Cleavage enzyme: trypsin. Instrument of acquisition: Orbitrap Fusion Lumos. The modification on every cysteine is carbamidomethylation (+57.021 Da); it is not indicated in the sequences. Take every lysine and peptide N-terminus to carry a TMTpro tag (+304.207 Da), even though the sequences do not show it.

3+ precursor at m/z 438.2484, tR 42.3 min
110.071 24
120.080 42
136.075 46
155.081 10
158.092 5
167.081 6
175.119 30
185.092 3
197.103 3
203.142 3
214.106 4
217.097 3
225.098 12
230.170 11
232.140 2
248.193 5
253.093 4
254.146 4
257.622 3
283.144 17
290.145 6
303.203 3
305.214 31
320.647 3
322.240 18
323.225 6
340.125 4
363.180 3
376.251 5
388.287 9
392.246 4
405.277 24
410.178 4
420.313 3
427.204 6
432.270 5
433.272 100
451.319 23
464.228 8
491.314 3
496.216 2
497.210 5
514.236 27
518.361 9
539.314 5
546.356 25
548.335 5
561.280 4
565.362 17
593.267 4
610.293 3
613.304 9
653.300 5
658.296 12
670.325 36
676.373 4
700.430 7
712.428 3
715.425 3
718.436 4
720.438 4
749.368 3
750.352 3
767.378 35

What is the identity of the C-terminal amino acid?
Arginine, R.

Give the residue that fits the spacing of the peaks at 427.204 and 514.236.
Spacing 87.032 -> serine (S), residue mass 87.032.

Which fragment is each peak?
y1 +R at 175.119, y2 +D at 290.145, y3 +H at 427.204, y3++ at 214.106, y4 +S at 514.236, y4++ at 257.622, y5 +V at 613.304, y6 +G at 670.325, y7 +P at 767.378, b1 +Q at 433.272, b2 +L at 546.356, b4 +PG at 700.430, y1-NH3 at 158.092, y3-NH3 at 410.178, y4-NH3 at 497.210, y6-NH3 at 653.300, y7-H2O at 749.368, y7-NH3 at 750.352, a1 at 405.277, a2 at 518.361, int(PG) at 155.081, int(SH-CO) at 197.103, int(SH) at 225.098, int(HD) at 253.093, int(SHD) at 340.125, int(PGVSHD) at 593.267, immonium H at 110.071, tag ion at 305.214

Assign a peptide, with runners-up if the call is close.
- QLPGVSHDR: almost certain

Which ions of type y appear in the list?
y1, y2, y3, y4, y5, y6 and y7.

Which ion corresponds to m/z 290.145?
m/z 290.145 is labelled y2, which refers to the last 2 residues (DR), charge 1+.

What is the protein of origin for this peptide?
Matrix remodeling-associated protein 8 (Mxra8, Q9DBV4), residues 209 to 217.